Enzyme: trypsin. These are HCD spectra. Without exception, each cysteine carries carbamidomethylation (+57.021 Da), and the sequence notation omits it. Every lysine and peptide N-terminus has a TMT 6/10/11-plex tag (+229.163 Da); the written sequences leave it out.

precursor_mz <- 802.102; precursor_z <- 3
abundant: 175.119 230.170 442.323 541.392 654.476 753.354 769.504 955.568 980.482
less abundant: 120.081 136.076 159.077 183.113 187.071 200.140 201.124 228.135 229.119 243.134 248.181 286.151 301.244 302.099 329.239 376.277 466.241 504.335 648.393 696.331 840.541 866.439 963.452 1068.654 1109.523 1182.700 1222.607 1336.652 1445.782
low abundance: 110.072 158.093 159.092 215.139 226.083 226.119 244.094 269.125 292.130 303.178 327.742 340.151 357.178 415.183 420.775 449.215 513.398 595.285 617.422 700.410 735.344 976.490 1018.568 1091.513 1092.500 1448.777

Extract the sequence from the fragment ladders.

The precursor appears at m/z 802.102 with charge 3+; its neutral mass is 2403.284 Da.

Start at 19.018 (water plus a proton) and follow the y series from the C-terminus:
y1 175.119: +156.101 = R
y2 303.178: +128.059 = Q
y3 466.241: +163.063 = Y
y4 595.285: +129.044 = E
y5 696.331: +101.046 = T
y6 753.354: +57.023 = G
y7 866.439: +113.085 = L/I
y8 980.482: +114.043 = N
y9 1109.523: +129.041 = E
y10 1222.607: +113.084 = L/I
y11 1336.652: +114.045 = N
Beyond the last y ion, up to the whole peptide (MH+): 1067.64 = a gap, left open

Take a proton (1.007) as the start and read the b series from the N-terminus:
b1 329.239: +328.232 = V with the terminal +229.16
b2 442.323: +113.084 = L/I
b3 541.392: +99.069 = V
b4 654.476: +113.084 = L/I
b5 769.504: +115.028 = D
b6 840.541: +71.037 = A
b7 955.568: +115.027 = D
b8 1068.654: +113.086 = L/I
b9 1182.700: +114.046 = N

For the matched peptide, VLVLDADLNLENIGTEYQR, the calculated mass is 2403.285 Da. Caveat: nothing in these steps tells L from I.

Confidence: confident, 99%
Identified fragments: b7+ = 955.568, b3+ = 541.392, y6+ = 753.354, b5+ = 769.504, y8+ = 980.482, b2+ = 442.323, b4+ = 654.476, y1+ = 175.119, whole tag = 230.170, y9+ = 1109.523, b1+ = 329.239, immonium Y = 136.076, y3+ = 466.241, int. LD = 229.119, int. LN = 228.135, y7+ = 866.439, b8+ = 1068.654, int. LD-CO = 201.124, int. LN-CO = 200.140, b9+ = 1182.700, b6+ = 840.541, int. DA = 187.071, y5+ = 696.331, y10+ = 1222.607, y2-NH3+ = 286.151, int. LE = 243.134, a1+ = 301.244, int. DAD = 302.099, y11+ = 1336.652, y8-NH3+ = 963.452, int. GT = 159.077, int. LE-CO = 215.139, y1-NH3+ = 158.093, int. EN-H2O = 226.083, int. EN = 244.094, y9-H2O+ = 1091.513, int. YQ = 292.130, y3-NH3+ = 449.215, y9-NH3+ = 1092.500, a3+ = 513.398, int. LDAD = 415.183, y4+ = 595.285, y6-H2O+ = 735.344, int. NLE = 357.178, y2+ = 303.178